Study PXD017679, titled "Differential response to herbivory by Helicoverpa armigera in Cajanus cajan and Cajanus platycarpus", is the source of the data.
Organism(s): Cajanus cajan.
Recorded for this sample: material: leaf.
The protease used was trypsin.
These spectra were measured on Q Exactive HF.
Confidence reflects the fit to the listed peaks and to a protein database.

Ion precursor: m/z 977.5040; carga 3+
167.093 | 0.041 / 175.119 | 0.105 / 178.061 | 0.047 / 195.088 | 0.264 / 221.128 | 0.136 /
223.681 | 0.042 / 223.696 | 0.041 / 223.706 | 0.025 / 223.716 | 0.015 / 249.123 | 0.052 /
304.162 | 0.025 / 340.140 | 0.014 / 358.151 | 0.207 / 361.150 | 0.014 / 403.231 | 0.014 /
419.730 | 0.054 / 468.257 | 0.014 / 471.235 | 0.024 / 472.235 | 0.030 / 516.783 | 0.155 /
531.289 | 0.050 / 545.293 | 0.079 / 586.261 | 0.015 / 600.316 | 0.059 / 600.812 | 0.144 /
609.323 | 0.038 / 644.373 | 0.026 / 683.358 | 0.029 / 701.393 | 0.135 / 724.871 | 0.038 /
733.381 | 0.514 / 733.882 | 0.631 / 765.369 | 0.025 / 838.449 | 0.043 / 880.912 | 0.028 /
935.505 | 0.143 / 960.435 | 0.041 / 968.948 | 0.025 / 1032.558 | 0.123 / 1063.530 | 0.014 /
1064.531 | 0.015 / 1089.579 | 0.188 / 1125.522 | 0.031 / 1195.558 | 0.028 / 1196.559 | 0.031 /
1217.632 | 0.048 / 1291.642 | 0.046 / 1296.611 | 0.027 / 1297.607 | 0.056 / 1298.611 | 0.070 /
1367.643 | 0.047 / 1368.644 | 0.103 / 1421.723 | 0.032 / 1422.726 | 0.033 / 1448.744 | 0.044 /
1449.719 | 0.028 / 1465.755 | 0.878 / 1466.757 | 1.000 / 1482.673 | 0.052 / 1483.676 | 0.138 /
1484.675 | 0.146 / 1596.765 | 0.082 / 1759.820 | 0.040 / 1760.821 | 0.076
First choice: AIQEWPIPTNVSEVRSFHGLPSFYR [possible, 60%]
Ions assigned: 1466.76 (b13 13C), 1465.76 (b13), 733.88 (y12^2+ 13C), 733.38 (y12^2+), 935.51 (b8), 175.12 (y1), 1448.74 (y12-NH3), 838.45 (b7), 724.87 (y12-NH3^2+), 1421.72 (y24-NH3^2+)